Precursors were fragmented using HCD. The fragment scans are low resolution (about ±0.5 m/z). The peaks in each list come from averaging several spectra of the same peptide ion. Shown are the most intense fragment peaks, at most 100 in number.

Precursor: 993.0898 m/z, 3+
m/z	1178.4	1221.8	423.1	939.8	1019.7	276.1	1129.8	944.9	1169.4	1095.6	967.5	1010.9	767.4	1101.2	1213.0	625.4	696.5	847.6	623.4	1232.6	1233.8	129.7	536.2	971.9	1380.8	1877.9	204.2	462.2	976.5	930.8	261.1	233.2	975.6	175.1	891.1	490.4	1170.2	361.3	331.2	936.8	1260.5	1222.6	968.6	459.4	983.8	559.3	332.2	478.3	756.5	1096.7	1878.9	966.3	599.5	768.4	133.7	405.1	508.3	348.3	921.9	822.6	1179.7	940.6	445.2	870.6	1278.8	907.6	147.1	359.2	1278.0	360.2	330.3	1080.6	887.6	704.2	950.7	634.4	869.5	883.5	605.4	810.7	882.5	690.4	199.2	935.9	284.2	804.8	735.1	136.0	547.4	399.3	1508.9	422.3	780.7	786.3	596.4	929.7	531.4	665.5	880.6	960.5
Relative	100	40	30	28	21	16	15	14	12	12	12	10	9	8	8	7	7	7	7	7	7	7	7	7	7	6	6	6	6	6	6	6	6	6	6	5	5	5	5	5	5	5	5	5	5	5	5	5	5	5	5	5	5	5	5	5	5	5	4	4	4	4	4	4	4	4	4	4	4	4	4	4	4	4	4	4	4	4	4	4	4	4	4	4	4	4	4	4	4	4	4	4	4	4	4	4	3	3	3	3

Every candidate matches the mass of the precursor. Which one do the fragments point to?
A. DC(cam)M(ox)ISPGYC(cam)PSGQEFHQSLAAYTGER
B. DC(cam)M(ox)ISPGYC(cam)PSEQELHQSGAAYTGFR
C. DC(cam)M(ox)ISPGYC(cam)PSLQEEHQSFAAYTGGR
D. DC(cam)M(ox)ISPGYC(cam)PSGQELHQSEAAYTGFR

DC(cam)M(ox)ISPGYC(cam)PSGQEFHQSLAAYTGER, listed as A.

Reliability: 0.99
Identified fragments:
175.1 y1
276.1 b2
361.3 y3
405.1 b3-H2O
423.1 b3
445.2 y4-NH3
462.2 y4
536.2 b4
623.4 b5
625.4 y5
690.4 y12(2+)
696.5 y6
767.4 y7
768.4 y7+i
847.6 y15(2+)
880.6 y8
891.1 y16(2+)
939.8 y17(2+)
967.5 y9
968.6 y9+i
1010.9 y18-NH3(2+) or y18-H2O(2+)
1019.7 y18(2+)
1095.6 y10
1096.7 y10+i
1101.2 y19(2+)
1129.8 y20(2+)
1169.4 a10 or y21-H2O(2+)
1178.4 y21(2+)
1221.8 y22(2+)
1232.6 y11
1508.9 y13
1877.9 y17
1878.9 y17+i